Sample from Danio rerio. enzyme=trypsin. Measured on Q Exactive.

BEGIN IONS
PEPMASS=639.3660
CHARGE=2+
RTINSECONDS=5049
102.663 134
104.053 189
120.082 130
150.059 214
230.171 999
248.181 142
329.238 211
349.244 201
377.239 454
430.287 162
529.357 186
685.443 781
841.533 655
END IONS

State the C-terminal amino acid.
Methionine, symbol M.

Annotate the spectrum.
y1 +M	150.059
b1 +[TMT6plex]-V	329.238
b2 +T	430.287
b3 +V	529.357
b5 +VG	685.443
b7 +VG	841.533
imm(M)	104.053
tag ion	230.171

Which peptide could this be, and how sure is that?
[TMT6plex]-VTVVGVGMVGM - high, 90%

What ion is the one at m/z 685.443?
Ion b5 is the peak at m/z 685.443: the first 5 residues (VTVVG), charge 1+.